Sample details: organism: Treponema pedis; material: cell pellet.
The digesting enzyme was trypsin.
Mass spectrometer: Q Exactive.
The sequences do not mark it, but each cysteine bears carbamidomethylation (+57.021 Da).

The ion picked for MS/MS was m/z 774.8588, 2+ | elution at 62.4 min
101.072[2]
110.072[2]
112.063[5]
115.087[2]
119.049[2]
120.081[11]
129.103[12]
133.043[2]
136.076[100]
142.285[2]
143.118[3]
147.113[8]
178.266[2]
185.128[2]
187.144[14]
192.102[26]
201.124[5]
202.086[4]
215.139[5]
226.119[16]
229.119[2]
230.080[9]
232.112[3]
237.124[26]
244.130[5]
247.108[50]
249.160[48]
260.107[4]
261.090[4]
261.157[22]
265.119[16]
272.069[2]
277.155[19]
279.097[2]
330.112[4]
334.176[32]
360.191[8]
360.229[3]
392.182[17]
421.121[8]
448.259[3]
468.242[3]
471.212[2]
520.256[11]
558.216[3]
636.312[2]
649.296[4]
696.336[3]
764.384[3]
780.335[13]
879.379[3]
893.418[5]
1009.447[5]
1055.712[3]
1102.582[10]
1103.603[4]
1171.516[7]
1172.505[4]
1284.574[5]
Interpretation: YTLYDIMECVNK (prob. 99%)
Molecular formula: C68H105N15O22S2 | Calculated monoisotopic mass: 1547.7000 Da | Precursor error: +2.0 ppm | Intensity explained: 71% | Backbone bonds with an ion: 9 of 11 | From protein: Aminotransferase (TPE_1960, S6A8U4) | Protein positions: 395-406 | Precursor neutral mass: 1547.703 Da | Order taken from the database: Y1-T2, Y4-D5
Fragment ions:
- y1-H2O, 129.103
- Imm-C(cam), 133.043
- Imm-Y, 136.076
- y1, 147.113
- TL-CO internal, 187.144
- DI-CO internal, 201.124
- TL internal, 215.139
- DI internal, 229.119
- CV-CO internal, 232.112
- a2, 237.124
- y2-NH3, 244.130
- b2-H2O, 247.108
- LY-CO internal, 249.160
- CV internal, 260.107
- ME internal, 261.090
- y2, 261.157
- b2, 265.119
- LY internal, 277.155
- YD internal, 279.097
- b3-H2O, 360.191
- y3, 360.229
- LYD internal, 392.182
- MEC internal, 421.121
- y4, 520.256
- y5, 649.296
- y6, 780.335
- y7, 893.418
- y9, 1171.516
- y10, 1284.574